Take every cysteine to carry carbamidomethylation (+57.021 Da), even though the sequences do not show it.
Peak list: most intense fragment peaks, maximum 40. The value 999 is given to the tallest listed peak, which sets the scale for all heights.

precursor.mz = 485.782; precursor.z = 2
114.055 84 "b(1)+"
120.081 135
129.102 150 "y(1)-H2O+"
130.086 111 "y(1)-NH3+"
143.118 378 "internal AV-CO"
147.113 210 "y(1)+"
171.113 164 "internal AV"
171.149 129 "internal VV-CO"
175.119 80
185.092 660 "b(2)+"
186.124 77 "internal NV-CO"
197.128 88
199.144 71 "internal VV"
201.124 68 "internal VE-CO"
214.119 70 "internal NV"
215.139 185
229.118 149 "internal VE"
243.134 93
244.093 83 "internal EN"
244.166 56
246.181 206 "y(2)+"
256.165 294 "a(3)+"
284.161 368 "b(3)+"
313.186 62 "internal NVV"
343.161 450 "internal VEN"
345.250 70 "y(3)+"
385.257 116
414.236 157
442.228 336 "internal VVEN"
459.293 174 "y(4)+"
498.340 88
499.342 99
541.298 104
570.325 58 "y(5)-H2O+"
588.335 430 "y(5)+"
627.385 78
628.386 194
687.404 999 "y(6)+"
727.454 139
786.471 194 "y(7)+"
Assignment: (ac)-AAVVENVVK (0.99)
PTMs: acetylation on the N-terminus
Molecular formula: C43H75N11O14
Theoretical neutral mass: 969.5495 Da
Cleavages seen: 8 of 8
Neutral mass: 969.549 Da
Order taken from the database: none

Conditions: The study's record names Homo sapiens and Mus musculus. The sample: material: pancreatic islets. Proteolysis: trypsin. Which instrument and fragmentation? Q Exactive and HCD.